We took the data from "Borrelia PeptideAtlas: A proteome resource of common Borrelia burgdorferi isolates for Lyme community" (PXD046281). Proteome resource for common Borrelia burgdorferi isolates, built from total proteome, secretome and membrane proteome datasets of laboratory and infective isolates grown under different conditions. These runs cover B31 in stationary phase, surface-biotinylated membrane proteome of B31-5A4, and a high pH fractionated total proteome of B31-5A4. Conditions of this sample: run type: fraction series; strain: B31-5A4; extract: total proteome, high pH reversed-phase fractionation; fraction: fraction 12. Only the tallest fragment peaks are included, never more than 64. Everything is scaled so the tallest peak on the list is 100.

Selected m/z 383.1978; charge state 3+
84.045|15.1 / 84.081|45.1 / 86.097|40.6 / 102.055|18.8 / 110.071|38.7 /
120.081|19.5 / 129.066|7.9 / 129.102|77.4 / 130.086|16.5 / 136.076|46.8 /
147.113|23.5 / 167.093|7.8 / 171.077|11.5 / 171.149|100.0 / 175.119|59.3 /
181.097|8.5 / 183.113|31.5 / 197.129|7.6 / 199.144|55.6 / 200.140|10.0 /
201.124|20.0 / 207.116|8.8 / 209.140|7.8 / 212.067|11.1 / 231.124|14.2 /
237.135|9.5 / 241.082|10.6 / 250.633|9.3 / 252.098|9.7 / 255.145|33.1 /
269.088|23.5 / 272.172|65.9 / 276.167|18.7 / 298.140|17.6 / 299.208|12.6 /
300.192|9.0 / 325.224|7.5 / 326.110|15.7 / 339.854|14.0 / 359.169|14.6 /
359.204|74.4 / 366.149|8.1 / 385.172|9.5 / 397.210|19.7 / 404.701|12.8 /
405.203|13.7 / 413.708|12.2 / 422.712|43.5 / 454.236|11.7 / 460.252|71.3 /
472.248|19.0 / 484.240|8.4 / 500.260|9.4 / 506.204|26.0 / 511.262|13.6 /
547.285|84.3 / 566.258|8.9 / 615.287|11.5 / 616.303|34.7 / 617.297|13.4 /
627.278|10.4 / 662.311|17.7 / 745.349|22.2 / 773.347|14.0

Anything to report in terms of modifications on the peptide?
Yes. On the peptide: acetylation on the N-terminus and oxidation on M4.

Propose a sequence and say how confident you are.
1) (ac)-VVVM(ox)NSTSPR	secure, 99%

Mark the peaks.
y1 (175.119); y2-NH3 (255.145); y2 (272.172); y3 (359.204); y4 (460.252); y5 (547.285)